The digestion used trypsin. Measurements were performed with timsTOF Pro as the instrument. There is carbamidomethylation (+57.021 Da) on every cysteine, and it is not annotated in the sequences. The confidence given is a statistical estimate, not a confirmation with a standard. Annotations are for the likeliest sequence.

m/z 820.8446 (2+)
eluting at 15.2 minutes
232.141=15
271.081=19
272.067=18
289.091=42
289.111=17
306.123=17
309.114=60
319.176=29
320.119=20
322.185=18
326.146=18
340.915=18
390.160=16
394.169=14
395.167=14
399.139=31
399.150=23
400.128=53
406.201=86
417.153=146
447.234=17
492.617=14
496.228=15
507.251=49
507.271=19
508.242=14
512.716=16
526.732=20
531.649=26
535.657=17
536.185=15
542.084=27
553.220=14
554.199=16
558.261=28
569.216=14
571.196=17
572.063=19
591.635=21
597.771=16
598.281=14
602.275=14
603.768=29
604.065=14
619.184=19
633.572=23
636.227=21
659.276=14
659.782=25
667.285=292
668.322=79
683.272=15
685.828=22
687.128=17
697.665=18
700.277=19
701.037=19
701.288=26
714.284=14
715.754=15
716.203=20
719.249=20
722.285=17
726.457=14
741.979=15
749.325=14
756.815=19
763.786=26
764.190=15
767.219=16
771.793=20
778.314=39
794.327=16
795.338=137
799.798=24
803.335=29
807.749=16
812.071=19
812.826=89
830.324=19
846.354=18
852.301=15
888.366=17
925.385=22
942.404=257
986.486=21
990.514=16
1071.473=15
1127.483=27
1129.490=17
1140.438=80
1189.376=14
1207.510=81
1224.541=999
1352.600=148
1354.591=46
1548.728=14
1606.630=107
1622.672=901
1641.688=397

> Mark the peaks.
232.141 -> y2+, 319.176 -> y3+, 406.201 -> y4+, 507.251 -> y5+, 667.285 -> y6+, 795.338 -> y7+, 942.404 -> y8+, 1127.483 -> y10+, 1224.541 -> y11+, 1352.600 -> y12+, 756.815 -> y13++, 417.153 -> b3+, 846.354 -> b7+, 778.314 -> y7-NH3+, 925.385 -> y8-NH3+, 526.732 -> y9-H2O++, 1207.510 -> y11-NH3+, 603.768 -> y11-H2O++, 271.081 -> b2-H2O+, 272.067 -> b2-NH3+, 399.139 -> b3-H2O+, 400.128 -> b3-NH3+, 553.220 -> b5-H2O+, 554.199 -> b5-NH3+, 558.261 -> PGQFQ internal

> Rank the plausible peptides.
QCQPGQFQCTSSGR
Chance of being right: 99%